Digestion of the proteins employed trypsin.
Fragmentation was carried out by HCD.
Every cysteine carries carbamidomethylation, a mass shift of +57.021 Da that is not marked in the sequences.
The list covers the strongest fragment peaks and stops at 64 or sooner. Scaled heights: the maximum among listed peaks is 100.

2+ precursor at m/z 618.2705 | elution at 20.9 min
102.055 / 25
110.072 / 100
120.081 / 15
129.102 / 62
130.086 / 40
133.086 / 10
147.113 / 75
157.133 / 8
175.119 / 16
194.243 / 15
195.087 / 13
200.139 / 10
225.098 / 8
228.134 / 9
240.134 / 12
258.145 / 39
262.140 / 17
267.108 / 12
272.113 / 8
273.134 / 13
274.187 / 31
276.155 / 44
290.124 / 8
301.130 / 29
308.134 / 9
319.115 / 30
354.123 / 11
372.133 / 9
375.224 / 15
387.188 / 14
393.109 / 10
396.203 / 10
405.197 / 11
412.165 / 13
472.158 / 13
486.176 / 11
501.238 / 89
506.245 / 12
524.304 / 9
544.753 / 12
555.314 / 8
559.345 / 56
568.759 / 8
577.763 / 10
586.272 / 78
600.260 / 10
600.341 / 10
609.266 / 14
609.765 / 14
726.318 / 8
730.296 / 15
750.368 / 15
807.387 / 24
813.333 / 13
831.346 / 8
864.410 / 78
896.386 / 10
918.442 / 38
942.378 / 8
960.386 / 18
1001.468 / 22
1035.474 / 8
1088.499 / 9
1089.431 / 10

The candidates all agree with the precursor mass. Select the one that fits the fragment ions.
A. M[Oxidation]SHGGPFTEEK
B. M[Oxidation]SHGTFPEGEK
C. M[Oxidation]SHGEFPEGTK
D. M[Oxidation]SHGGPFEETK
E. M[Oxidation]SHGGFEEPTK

A
b and y ions with a match: 17 for A, 11 for B, 9 for C, 13 for D and 11 for E.

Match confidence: 99%
Matched peaks: 102.055: imm. E; 110.072: imm. H; 120.081: imm. F; 129.102: y1-H2O+; 130.086: y1-NH3+; 147.113: y1+; 195.087: internal HG; 225.098: internal SH; 258.145: y2-H2O+; 276.155: y2+; 308.134: b3-CH4SO+; 354.123: b3-H2O+; 372.133: b3+; 387.188: y3-H2O+; 405.197: y3+; 486.176: b5+; 501.238: y9++; 506.245: y4+; 544.753: y10++; 586.272: prec-CH4SO++; 609.266: prec-H2O++; 609.765: prec-H2O++ isotope; 730.296: b7+; 750.368: y6+; 807.387: y7+; 813.333: b8-H2O+; 831.346: b8+; 864.410: y8+; 896.386: b9-CH4SO+; 942.378: b9-H2O+; 960.386: b9+; 1001.468: y9+; 1088.499: y10+; 1089.431: b10+